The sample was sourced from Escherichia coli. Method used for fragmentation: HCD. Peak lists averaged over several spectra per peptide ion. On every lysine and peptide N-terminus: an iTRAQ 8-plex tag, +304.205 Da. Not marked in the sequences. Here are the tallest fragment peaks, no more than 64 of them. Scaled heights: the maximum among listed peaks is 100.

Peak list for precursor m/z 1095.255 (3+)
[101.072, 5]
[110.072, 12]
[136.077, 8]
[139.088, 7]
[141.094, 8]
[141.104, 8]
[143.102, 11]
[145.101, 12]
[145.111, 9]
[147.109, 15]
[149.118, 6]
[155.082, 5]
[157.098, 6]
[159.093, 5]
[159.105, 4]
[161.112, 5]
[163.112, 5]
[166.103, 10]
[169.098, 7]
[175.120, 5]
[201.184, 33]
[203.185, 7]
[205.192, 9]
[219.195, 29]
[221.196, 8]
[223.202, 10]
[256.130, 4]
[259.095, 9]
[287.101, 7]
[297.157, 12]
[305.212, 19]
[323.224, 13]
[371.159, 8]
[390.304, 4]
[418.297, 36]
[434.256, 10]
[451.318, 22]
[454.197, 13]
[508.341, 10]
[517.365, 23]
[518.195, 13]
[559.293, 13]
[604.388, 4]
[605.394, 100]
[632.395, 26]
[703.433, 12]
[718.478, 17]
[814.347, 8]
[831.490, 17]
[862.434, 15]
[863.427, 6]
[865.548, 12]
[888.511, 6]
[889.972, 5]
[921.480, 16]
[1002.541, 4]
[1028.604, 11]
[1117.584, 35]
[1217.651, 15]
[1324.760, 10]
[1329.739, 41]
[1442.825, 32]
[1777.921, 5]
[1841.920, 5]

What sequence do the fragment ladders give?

The precursor ion (m/z 1095.255, charge 3+) has a neutral mass of 3282.743 Da.

y series, C-terminal residue first, counted from water plus a proton (19.018):
y1 451.318: +432.300 = K(+304.21)
y2 508.341: +57.023 = G
y3 605.394: +97.053 = P
y4 718.478: +113.084 = L/I
y5 865.548: +147.070 = F
y6 1028.604: +163.056 = Y
y(n) 1324.760: +296.156 = an open gap
From: last y ion; to: whole peptide (MH+); difference: 1958.99 = an open gap

Reading from the N-terminal end, the b series starts at a proton (1.007):
b1 418.297: +417.290 = L/I with the terminal +304.21
b2 517.365: +99.068 = V
b3 632.395: +115.030 = D
b4 703.433: +71.038 = A
b5 831.490: +128.057 = Q
b6 888.511: +57.021 = G
b7 1002.541: +114.030 = N
b8 1117.584: +115.043 = D
b10 1329.739: +212.155 = a gap that fits L/I + V (order open)
b11 1442.825: +113.086 = L/I

From b 1442.825, y 1324.760 and the neutral mass: 517.17 = an open gap

Partial sequence: LVDAQGND(212.155 Da)L(517.17 Da)(296.156 Da)YFLPGK. I and L are not distinguished.

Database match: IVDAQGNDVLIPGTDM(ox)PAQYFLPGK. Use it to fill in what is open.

VL accounts for the 212.155 gap (calc. 212.152).
PGTDM(ox) accounts for the 517.17 gap (calc. 517.184).
PAQ accounts for the 296.156 gap (calc. 296.148).
The whole peptide comes to 3282.742 Da, against 3282.743 measured.

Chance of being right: 99%
Ion assignments: 101.072 = immonium Q, 136.077 = immonium Y, 141.104 = internal PA-CO, 155.082 = internal PG, 169.098 = internal PA, 256.130 = internal PGT, 287.101 = internal GND, 297.157 = internal PAQ, 305.212 = intact tag, 371.159 = internal PGTD, 390.304 = a1, 418.297 = b1, 451.318 = y1, 508.341 = y2, 517.365 = b2, 518.195 = internal PGTDM(ox), 605.394 = y3, 632.395 = b3, 703.433 = b4, 718.478 = y4, 831.490 = b5, 865.548 = y5, 888.511 = b6, 921.480 = y14++, 1002.541 = b7, 1028.604 = y6, 1117.584 = b8, 1324.760 = y9, 1329.739 = b10, 1442.825 = b11